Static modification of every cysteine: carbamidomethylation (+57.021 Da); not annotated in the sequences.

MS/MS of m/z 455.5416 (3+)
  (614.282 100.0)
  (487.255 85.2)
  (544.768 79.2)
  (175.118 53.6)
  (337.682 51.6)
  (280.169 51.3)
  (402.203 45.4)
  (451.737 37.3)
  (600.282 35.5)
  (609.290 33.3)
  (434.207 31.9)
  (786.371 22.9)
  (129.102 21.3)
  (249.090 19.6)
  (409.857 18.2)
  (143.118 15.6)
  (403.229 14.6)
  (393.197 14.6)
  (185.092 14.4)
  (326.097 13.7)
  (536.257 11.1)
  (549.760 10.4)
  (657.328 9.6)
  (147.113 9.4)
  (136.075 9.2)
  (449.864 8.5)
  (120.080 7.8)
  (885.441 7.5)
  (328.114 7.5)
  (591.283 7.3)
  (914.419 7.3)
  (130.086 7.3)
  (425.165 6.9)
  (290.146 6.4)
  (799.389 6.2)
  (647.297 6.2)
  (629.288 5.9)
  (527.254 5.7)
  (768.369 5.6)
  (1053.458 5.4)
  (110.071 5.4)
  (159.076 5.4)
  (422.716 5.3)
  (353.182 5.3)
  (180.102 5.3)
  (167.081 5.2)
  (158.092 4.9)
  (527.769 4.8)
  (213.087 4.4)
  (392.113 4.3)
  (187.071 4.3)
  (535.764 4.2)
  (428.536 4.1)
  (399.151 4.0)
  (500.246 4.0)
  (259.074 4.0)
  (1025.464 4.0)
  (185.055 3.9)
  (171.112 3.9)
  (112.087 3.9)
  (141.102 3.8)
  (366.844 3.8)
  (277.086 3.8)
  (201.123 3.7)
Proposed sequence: M(ox)EDAVEDRLDR, 99%
PTMs: oxidation on M1
Chemical formula: C53H89N17O23S
Theoretical neutral mass: 1363.6038 Da
Cleavages seen: 10 of 10
Protein match: Syntaxin-binding protein 2 (STXBP2, Q15833)
Protein positions: 483-493
Taxon: Homo sapiens
Precursor neutral mass: 1363.603 Da
Ions assigned:
  112.087 imm(R-NH3)
  143.118 int(AV-CO)
  158.092 y1-NH3
  159.076 int(DA-CO)
  171.112 int(AV)
  175.118 y1
  187.071 int(DA)
  213.087 b2-CH4SO
  249.090 a2
  259.074 b2-H2O
  277.086 b2
  280.169 y4^2
  290.146 y2
  328.114 b3-CH4SO
  337.682 y5^2
  392.113 b3
  393.197 y6-H2O^2
  399.151 b4-CH4SO
  402.203 y6^2
  403.229 y3
  434.207 precursor-CH4SO^3
  449.864 precursor-NH3^3
  451.737 y7^2
  487.255 y8^2
  500.246 int(VEDR)
  535.764 y9-H2O^2
  536.257 y9-NH3^2
  544.768 y9^2
  600.282 y10-H2O^2
  609.290 y10^2
  657.328 y5-NH3
  786.371 y6-NH3
  885.441 y7-NH3

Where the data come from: The sample was taken from Homo sapiens. Sample details: clinical group: histologically normal; time: adult; material: platelets; extract: SDS-PAGE gel protein fractionation; method: gel fractionation, LTQ Orbitrap Elite; fraction: 22. MS/MS fragmentation: HCD.